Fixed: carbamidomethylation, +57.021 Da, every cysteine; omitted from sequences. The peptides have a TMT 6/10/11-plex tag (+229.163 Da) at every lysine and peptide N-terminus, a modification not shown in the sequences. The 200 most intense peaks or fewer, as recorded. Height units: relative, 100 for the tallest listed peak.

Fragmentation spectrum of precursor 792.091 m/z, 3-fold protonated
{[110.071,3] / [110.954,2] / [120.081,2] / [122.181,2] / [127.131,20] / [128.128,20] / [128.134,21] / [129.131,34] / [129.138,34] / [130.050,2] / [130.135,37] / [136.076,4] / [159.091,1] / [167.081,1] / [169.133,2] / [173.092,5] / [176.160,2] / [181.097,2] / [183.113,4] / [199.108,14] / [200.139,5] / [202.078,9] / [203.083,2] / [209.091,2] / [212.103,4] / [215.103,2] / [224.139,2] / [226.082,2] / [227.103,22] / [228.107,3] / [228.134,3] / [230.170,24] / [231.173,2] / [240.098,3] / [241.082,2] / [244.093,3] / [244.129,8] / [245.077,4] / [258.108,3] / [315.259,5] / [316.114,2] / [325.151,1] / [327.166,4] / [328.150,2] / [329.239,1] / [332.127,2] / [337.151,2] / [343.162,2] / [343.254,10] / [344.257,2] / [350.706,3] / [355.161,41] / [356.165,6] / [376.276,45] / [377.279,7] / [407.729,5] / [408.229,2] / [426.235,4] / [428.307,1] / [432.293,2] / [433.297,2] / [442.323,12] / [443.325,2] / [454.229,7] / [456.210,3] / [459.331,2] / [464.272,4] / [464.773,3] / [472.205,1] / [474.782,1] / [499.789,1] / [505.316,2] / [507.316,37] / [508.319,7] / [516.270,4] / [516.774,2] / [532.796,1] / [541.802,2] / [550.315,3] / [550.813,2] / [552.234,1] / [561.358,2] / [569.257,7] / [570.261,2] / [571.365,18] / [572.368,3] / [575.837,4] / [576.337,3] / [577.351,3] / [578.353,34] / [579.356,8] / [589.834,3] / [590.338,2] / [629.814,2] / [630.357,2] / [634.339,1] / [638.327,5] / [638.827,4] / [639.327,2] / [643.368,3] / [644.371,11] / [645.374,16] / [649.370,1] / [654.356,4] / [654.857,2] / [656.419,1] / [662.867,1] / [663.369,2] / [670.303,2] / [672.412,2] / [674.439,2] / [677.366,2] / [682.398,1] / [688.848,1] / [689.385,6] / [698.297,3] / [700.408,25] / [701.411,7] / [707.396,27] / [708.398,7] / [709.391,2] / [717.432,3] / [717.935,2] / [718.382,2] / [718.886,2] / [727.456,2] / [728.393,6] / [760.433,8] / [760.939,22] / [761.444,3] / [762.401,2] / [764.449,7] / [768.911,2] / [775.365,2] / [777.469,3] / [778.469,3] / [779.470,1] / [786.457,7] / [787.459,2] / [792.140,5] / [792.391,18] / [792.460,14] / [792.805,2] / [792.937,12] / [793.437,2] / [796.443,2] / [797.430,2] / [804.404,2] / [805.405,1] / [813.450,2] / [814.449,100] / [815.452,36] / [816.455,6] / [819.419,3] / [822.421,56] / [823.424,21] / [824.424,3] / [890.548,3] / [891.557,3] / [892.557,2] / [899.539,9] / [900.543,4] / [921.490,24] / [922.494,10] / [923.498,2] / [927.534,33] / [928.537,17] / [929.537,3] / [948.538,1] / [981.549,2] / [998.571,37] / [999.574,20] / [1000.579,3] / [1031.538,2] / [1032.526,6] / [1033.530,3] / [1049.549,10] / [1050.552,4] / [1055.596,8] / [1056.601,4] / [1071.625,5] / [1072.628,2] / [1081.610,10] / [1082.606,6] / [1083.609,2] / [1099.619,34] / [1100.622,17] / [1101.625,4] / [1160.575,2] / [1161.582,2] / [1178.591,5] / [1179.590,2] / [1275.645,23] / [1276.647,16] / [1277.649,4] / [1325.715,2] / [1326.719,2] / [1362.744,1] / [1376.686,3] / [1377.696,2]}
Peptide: IVEENIATPEQVDEAMK (almost certain)
Intensity explained: 79%
Bond coverage: 16 of 16
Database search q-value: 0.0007
Precursor neutral mass: 2373.251 Da
Peak annotations: reporter at 127.131, reporter at 128.128, reporter at 128.134, reporter at 129.131, reporter at 129.138, reporter at 130.135, int. AT at 173.092, int. TP-H2O at 181.097, int. TP at 199.108, int. NI-CO at 200.139, int. AM at 203.083, int. PE-H2O at 209.091, int. VD at 215.103, int. EN-H2O at 226.082, int. PE at 227.103, int. PE iso1 at 228.107, int. NI at 228.134, whole tag at 230.170, whole tag iso1 at 231.173, int. EQ-H2O at 240.098, int. EN at 244.093, int. DE at 245.077, int. EQ at 258.108, a1 at 315.259, int. DEA at 316.114, int. TPE at 328.150, int. EAM at 332.127, int. PEQ-H2O at 337.151, int. QVD at 343.162, b1 at 343.254, b1 iso1 at 344.257, int. PEQ at 355.161, int. PEQ iso1 at 356.165, y1 at 376.276, y1 iso1 at 377.279, b2 at 442.323, b2 iso1 at 443.325, int. PEQV at 454.229, int. TPEQ at 456.210, int. VEEN at 472.205, y2 at 507.316, y2 iso1 at 508.319, y7-H2O 2+ at 516.270, y7-H2O 2+ iso1 at 516.774, int. PEQVD at 569.257, int. PEQVD iso1 at 570.261, b3 at 571.365, b3 iso1 at 572.368, y3 at 578.353, y3 iso1 at 579.356, y9-NH3 2+ at 629.814, y9 2+ at 638.327, y9 2+ iso1 at 638.827, y9 2+ iso2 at 639.327, a4 at 672.412, b4-H2O at 682.398, y10 2+ at 688.848, y4-H2O at 689.385, int. PEQVDE at 698.297, b4 at 700.408, b4 iso1 at 701.411, y4 at 707.396, y4 iso1 at 708.398, a5 at 786.457, a5 iso1 at 787.459, b5-H2O at 796.443, b5-NH3 at 797.430, y5-H2O at 804.404, y5-H2O iso1 at 805.405, b5 at 814.449, b5 iso1 at 815.452, b5 iso2 at 816.455, y5 at 822.421, y5 iso1 at 823.424, y5 iso2 at 824.424, a6 at 899.539, a6 iso1 at 900.543, y6 at 921.490, y6 iso1 at 922.494, y6 iso2 at 923.498, b6 at 927.534, b6 iso1 at 928.537, b6 iso2 at 929.537, b7-NH3 at 981.549, b7 at 998.571, b7 iso1 at 999.574, b7 iso2 at 1000.579, y7-H2O at 1031.538, y7-NH3 at 1032.526, y7-NH3 iso1 at 1033.530, y7 at 1049.549, y7 iso1 at 1050.552, a8 at 1071.625, a8 iso1 at 1072.628, b8-H2O at 1081.610, b8-H2O iso1 at 1082.606, b8-H2O iso2 at 1083.609, b8 at 1099.619, b8 iso1 at 1100.622, b8 iso2 at 1101.625, y8-H2O at 1160.575, y8-H2O iso1 at 1161.582, y8 at 1178.591, y8 iso1 at 1179.590, y9 at 1275.645, y9 iso1 at 1276.647, y9 iso2 at 1277.649, b10 at 1325.715, b10 iso1 at 1326.719, y10 at 1376.686, y10 iso1 at 1377.696

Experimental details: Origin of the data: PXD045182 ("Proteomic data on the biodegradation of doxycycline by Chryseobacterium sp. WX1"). Species sampled: Chryseobacterium sp. P567. Recorded for this sample: strain: WX1; material: cells; time: 24 h; medium: doxycycline degradation medium. Protein digestion was performed with trypsin. Peptides were fragmented with HCD and the spectra were recorded on Orbitrap Exploris 480.